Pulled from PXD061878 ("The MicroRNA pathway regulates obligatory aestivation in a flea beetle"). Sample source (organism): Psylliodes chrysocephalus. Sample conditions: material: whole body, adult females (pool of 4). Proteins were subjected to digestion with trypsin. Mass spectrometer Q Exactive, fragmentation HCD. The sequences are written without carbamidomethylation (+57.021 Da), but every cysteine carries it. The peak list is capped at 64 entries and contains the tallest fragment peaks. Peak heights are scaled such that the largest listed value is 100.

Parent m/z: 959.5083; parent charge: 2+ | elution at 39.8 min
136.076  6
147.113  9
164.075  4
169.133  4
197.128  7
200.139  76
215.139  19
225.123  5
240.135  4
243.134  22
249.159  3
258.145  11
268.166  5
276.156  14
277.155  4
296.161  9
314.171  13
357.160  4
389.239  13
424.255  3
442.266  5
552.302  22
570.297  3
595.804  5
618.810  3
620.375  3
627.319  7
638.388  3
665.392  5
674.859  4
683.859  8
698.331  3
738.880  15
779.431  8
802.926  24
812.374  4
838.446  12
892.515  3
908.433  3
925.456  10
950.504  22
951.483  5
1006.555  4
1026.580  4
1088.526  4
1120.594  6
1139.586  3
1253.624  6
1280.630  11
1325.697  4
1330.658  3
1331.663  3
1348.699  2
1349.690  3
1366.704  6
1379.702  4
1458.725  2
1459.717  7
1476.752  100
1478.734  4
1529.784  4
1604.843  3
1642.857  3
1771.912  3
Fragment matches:
y12 1476.75
int. AK 200.14
y13(2+) 802.93
y4 552.30
b2 243.13
parent-H2O(2+) 950.50
a2 215.14
y12(2+) 738.88
y2 276.16
y3 389.24
b3 314.17
y14(2+) 838.45
y10 1280.63
y2-H2O 258.15
b3-H2O 296.16
y1 147.11
b12(2+) 683.86
y6 779.43
y12-NH3 1459.72
int. PV 197.13
b11(2+) 627.32
Y immonium 136.08
b12 1366.70
b11 1253.62
y9 1120.59
b4 442.27
b2-H2O 225.12
y5 665.39
int. IY 277.16
b13 1529.78
int. PVC 357.16
b12-H2O(2+) 674.86
y11 1379.70
int. PV-CO 169.13
y8 1006.56
b6 638.39
b11-NH3(2+) 618.81
b10(2+) 570.30
b4-H2O 424.26
int. PVCNNL 698.33
y7 892.52
y13 1604.84
b6-H2O 620.38
b12-NH3 1349.69
b15 1771.91
b14 1642.86
int. IY-CO 249.16
b10 1139.59
b12-H2O 1348.70
Peptide: EIAKPVCNNLNIYLEK [near certain, 99%]
Intensity explained: 89%
Bonds covered: 14 of 15
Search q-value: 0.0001
Protein match: Seminal fluid protein (PSYICH_LOCUS14423, A0A9P0D7P9)
Observed mass: 1917.002 Da